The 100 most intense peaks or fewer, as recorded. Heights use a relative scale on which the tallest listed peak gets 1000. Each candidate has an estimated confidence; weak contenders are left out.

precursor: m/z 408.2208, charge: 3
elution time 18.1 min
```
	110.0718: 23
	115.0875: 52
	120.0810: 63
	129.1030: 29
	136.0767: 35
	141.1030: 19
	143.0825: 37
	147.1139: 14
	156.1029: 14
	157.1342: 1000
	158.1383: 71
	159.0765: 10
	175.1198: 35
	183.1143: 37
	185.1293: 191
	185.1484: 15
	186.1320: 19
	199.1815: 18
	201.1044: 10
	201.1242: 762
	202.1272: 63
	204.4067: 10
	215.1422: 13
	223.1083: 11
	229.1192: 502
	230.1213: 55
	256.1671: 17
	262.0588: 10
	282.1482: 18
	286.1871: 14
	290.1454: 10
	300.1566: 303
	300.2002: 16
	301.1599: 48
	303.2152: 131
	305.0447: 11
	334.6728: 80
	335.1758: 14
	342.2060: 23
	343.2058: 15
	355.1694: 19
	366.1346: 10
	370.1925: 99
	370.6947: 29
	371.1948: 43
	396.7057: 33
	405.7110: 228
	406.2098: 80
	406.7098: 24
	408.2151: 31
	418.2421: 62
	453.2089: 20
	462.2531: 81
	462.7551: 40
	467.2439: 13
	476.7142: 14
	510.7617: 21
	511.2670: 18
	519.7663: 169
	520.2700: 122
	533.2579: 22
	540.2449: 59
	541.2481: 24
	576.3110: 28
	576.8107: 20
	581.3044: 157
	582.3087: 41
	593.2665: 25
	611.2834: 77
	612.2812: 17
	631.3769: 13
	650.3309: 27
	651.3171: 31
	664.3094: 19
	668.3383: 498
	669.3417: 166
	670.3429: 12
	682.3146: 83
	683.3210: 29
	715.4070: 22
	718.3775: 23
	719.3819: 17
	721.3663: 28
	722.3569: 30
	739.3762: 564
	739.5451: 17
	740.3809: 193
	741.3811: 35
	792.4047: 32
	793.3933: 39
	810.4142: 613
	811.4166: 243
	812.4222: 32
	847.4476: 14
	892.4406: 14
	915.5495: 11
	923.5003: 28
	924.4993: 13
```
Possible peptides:
- AIDLAASYDRK | 99%
Molecular formula: C53H87N15O18
Calculated mass: 1221.6354 Da
Mass error: +4.3 ppm
Matched intensity: 89%
Bond coverage: 10 of 10
Neutral mass: 1221.641 Da
Labelled peaks: 147.11 (y(1) +K) | 303.22 (y(2) +R) | 418.24 (y(3) +D) | 581.30 (y(4) +Y) | 668.34 (y(5) +S) | 334.67 (y(5)^2+) | 739.38 (y(6) +A) | 370.19 (y(6)^2+) | 810.41 (y(7) +A) | 405.71 (y(7)^2+) | 923.50 (y(8) +L) | 462.25 (y(8)^2+) | 519.77 (y(9)^2+ +D) | 576.31 (y(10)^2+ +I) | 185.13 (b(2) +AI) | 300.16 (b(3) +D) | 129.10 (y(1)-H2O) | 286.19 (y(2)-NH3) | 650.33 (y(5)-H2O) | 651.32 (y(5)-NH3) | 721.37 (y(6)-H2O) | 722.36 (y(6)-NH3) | 792.40 (y(7)-H2O) | 793.39 (y(7)-NH3) | 396.71 (y(7)-H2O^2+) | 510.76 (y(9)-H2O^2+) | 282.15 (b(3)-H2O) | 157.13 (a(2)) | 115.09 (int. AA-CO) | 143.08 (int. AA) | 159.08 (int. AS) | 201.12 (int. ID-CO) | 229.12 (int. ID) | 256.17 (int. LAA) | 342.21 (int. IDL) | 371.19 (int. DLAA) | 136.08 (imm. Y) | 158.14 (a(2) iso1) | 186.13 (b(2) iso1) | 202.13 (int. ID-CO iso1) | 230.12 (int. ID iso1) | 301.16 (b(3) iso1) | 335.18 (y(5)^2+ iso1) | 370.69 (y(6)^2+ iso1) | 406.21 (y(7)^2+ iso1) | 406.71 (y(7)^2+ iso2) | 462.76 (y(8)^2+ iso1) | 511.27 (y(9)-H2O^2+ iso1) | 520.27 (y(9)^2+ iso1) | 576.81 (y(10)^2+ iso1) | 582.31 (y(4) iso1) | 669.34 (y(5) iso1) | 670.34 (y(5) iso2) | 740.38 (y(6) iso1) | 741.38 (y(6) iso2) | 811.42 (y(7) iso1) | 812.42 (y(7) iso2) | 924.50 (y(8) iso1)

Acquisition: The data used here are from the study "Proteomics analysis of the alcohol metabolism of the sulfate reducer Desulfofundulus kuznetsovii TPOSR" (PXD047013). The sample originates from Desulfofundulus sp. TPOSR. Sample details: strain: TPOSR (DSM 110707); genome: GCF_011393055.1; material: cells; treatment: lactate (20 mM) as electron donor; time: mid-exponential phase. Proteins were cut into peptides with trypsin. Run on Orbitrap Exploris 480, fragmented with HCD.